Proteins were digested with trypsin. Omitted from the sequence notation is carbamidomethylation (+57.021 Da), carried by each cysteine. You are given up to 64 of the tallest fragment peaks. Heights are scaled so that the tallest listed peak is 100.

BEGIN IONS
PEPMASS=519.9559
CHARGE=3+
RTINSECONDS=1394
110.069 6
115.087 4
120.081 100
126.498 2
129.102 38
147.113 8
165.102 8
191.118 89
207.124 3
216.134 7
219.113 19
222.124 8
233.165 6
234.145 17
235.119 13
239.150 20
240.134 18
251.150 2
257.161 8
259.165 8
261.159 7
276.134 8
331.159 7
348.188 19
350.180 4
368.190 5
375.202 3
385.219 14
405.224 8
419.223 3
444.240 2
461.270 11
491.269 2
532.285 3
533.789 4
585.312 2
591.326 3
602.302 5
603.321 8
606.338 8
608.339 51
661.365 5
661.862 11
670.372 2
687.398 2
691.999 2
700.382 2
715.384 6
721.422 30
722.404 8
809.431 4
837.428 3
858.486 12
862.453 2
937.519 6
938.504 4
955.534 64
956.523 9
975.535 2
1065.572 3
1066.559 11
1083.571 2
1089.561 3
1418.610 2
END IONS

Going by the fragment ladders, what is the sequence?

For the precursor at m/z 519.9559 in charge state 3+, the neutral mass is 1556.846 Da.

y series (read from the C-terminus; start 19.018, water plus a proton):
y1 147.113: +128.095 = K
y2 234.145: +87.032 = S
y3 348.188: +114.043 = N
y4 461.270: +113.082 = L/I
y5 608.339: +147.069 = F
y6 721.422: +113.083 = L/I
y7 858.486: +137.064 = H
y8 955.534: +97.048 = P
Taking the last y ion from MH+ leaves 602.32 = a gap (residues unknown)

b ions: N-terminus first, starting mass one proton (1.007):
b2 219.113: +218.106 = possibly A + F
b? 603.321: +384.208 = a gap (residues unknown)
b? 700.382: +97.061 = P
b? 837.428: +137.046 = H

Together the steps give [gap 218.106][gap 384.208]PHLFLNSK, with each open stretch written as its mass. L is written for L/I.

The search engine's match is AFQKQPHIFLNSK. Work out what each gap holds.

218.106 Da is AF, whose residues add up to 218.106.
384.208 Da is QKQ, whose residues add up to 384.212.
Its calculated mass is 1556.846 Da, and the precursor gives 1556.846.

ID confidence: 0.99
Interpreted peaks:
immonium F 120.081
a2 191.118
y8 955.534
y5 608.339
y1-H2O 129.102
y6 721.422
b2 219.113
y3 348.188
y2 234.145
int QKQ 385.219
int PH 235.119
y7 858.486
y11-NH3++ 661.862
y4 461.270
y9-NH3 1066.559
y1 147.113
int QK 257.161
int FQ 276.134
b5 603.321
y2-H2O 216.134
y3-NH3 331.159
int IF 261.159
int IF-CO 233.165
y8-H2O 937.519
immonium H 110.069
y11-H2O++ 661.365
y9-NH3++ 533.789
y8-NH3 938.504
y9-H2O 1065.572
int PH-CO 207.124
b7++ 419.223
int FLN 375.202
int FQKQ 532.285
b7 837.428
b6 700.382
b5-H2O 585.312
y4-NH3 444.240
int HI 251.150
y11++ 670.372
int KQPH 491.269